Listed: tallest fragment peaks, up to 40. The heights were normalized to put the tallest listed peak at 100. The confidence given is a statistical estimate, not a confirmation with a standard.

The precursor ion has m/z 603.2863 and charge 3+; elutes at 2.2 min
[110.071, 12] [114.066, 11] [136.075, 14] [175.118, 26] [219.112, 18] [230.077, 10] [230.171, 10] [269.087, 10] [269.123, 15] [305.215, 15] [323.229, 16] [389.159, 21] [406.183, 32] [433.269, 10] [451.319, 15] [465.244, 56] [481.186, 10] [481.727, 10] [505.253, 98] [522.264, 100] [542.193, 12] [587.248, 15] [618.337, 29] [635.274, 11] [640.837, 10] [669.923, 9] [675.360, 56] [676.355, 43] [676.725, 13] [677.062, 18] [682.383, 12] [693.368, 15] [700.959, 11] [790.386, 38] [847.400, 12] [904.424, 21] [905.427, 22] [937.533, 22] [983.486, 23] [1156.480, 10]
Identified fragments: 175.12: y1 +R | 406.18: y3 +C(cam)A | 505.25: y4 +V | 618.34: y5 +L | 675.36: y6 +G | 847.40: y8 +GD | 465.24: b1 +(tmtpro)-C(cam) | 522.26: b2 +G | 790.39: b5 +PGN | 904.42: b6 +N | 389.16: y3-17 | 230.08: int. GGD | 269.12: int. PGN | 305.22: whole tag | 905.43: b6 iso1
Likeliest peptide: (tmtpro)-C(cam)GPGNNGGDGLVC(cam)AR
How sure: almost certain, 99%
Modified residues: a TMTpro tag on the N-terminus, carbamidomethylation on C1 and carbamidomethylation on C13 | Molecular formula: C65[13C]7H119N23[15N]2O25S2 | Calculated mass: 1806.8426 Da | Error: -3.1 ppm | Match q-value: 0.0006 | Peptide ends: one end was not made by the enzyme | Residues the ladder does not order: P3-N5, G8-D9, C13-A14

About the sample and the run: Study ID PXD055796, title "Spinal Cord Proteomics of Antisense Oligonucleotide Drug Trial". The sample analysed here came from Homo sapiens. Protease used: trypsin. Fragment spectra were generated by HCD and measured on Orbitrap Astral.